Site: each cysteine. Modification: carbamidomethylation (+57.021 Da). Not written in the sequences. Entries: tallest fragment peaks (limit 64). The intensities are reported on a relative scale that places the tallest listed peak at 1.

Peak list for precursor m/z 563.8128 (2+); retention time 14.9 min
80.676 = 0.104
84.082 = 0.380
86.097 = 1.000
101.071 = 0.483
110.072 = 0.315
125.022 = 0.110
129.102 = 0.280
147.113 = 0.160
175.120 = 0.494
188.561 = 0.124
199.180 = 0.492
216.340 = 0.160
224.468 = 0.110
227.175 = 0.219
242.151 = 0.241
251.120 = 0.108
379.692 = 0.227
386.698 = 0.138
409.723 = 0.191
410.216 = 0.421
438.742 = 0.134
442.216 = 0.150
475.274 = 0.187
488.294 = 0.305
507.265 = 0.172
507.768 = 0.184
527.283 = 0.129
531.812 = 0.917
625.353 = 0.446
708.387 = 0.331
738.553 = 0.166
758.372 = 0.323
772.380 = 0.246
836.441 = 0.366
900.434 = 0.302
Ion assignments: y1 = 175.120; y4 = 488.294; y5 = 625.353; y6 = 772.380; y6^2+ = 386.698; y7 = 900.434; y8^2+ = 507.265; b2 = 227.175; y6-CH4SO = 708.387; y7-NH3^2+ = 442.216; y8-CH4SO^2+ = 475.274; a2 = 199.180; prec-CH4SO^2+ = 531.812; internal LQ = 242.151; Imm-K-NH3 = 84.082; Imm-L/I = 86.097; Imm-Q = 101.071; Imm-H = 110.072; y8^2+ 13C = 507.768
Putative IDs:
* ILQM(+15.99)HANKR - secure
Modifications: oxidation on M4 | Molecular formula: C47H83N17O13S | Bonds covered: 6 of 8 | Source protein: Elongation factor G (fusA, B0MHE9) | Taxon: Anaerostipes caccae | Precursor neutral mass: 1125.611 Da

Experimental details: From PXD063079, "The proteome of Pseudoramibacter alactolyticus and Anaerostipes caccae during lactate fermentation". Species in the dataset: Anaerostipes caccae and Pseudoramibacter alactolyticus. Experimental condition: material: cells; time: mid-exponential phase. The enzyme used for digestion was trypsin. Tandem mass spectra were obtained on Q Exactive by means of HCD fragmentation.